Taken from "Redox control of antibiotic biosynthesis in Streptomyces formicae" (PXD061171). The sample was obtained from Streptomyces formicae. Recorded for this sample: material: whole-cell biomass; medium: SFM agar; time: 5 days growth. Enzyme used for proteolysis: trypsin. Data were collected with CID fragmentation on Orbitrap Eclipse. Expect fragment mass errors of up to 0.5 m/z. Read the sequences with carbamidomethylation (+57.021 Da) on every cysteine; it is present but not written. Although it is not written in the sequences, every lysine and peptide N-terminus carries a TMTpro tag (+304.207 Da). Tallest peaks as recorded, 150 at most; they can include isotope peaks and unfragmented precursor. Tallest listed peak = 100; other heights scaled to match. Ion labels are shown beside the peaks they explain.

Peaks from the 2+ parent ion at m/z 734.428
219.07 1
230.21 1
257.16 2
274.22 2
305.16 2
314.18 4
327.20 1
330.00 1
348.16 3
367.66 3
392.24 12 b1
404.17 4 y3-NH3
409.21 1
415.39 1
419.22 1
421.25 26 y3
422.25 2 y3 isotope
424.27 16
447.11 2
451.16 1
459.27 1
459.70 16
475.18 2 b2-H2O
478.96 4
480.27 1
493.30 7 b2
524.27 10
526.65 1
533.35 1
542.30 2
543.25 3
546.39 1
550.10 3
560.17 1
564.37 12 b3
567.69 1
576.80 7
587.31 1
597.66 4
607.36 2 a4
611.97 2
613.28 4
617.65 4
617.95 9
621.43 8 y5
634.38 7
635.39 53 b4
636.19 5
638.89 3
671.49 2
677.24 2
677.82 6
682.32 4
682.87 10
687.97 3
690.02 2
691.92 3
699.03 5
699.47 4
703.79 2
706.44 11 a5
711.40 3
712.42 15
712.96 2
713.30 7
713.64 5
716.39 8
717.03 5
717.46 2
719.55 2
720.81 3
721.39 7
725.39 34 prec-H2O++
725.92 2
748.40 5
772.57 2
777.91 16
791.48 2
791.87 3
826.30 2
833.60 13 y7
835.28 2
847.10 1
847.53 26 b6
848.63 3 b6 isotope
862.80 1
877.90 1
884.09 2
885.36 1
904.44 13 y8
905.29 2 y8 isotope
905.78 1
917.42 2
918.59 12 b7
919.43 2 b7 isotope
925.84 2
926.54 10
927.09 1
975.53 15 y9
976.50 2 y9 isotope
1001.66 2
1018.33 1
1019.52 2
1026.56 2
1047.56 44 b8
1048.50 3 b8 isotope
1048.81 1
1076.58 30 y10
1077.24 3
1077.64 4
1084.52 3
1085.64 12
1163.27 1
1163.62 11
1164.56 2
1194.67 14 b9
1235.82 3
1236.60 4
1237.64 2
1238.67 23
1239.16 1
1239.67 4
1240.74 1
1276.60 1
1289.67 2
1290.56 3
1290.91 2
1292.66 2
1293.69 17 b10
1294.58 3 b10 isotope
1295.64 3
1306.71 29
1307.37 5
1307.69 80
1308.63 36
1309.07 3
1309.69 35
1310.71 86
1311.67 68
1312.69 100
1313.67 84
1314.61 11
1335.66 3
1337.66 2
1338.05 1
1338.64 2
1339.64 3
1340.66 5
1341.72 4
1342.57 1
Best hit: STAAVIAEFVR, probability 99%
PTMs: only the fixed ones
Monoisotopic mass: 1466.8418 Da
Protein match: TerD domain-containing protein (KY5_5934c, A0A291QH69)
Position in protein: 135-145